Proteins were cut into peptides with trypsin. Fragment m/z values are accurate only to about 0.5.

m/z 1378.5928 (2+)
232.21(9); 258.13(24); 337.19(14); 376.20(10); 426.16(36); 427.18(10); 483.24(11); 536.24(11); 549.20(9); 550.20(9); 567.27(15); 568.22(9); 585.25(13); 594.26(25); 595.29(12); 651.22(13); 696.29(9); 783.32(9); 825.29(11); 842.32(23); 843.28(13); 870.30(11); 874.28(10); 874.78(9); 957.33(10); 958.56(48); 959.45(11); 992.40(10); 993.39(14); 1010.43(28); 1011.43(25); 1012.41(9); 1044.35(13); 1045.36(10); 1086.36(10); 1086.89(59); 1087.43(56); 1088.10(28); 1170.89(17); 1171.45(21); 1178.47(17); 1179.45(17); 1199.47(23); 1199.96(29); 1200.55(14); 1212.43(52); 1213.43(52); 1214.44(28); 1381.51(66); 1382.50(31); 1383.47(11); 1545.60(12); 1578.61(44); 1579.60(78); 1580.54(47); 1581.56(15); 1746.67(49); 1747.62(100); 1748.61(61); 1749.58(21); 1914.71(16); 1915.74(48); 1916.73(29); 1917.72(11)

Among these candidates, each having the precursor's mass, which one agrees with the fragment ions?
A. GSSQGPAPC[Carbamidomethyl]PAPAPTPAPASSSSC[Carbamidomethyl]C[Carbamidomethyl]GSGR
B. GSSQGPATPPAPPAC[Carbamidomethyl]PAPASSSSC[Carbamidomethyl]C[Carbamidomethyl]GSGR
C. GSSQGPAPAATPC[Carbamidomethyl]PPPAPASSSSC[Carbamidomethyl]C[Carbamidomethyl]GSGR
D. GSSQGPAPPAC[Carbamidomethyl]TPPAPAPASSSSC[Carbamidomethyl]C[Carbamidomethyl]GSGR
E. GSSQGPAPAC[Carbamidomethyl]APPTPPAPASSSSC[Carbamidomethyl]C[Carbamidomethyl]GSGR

Choice A, GSSQGPAPC[Carbamidomethyl]PAPAPTPAPASSSSC[Carbamidomethyl]C[Carbamidomethyl]GSGR.

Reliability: confident
Fragment assignments: y2+ or b3+ = 232.21; y4+ = 376.20; y5+ = 536.24; b7-H2O+ = 567.27; b7+ = 585.25; y6+ = 696.29; y7+ = 783.32; b9-NH3+ = 825.29; b9+ = 842.32; b9+ isotope = 843.28; y8+ = 870.30; y9+ = 957.33; b11-H2O+ = 992.40; b11-NH3+ = 993.39; b11+ = 1010.43; y10+ = 1044.35; y10+ isotope = 1045.36; y22++ = 1086.89; b13+ = 1178.47; y25++ = 1199.47; y12+ = 1212.43; y16+ = 1578.61; y18+ = 1746.67; y20+ = 1914.71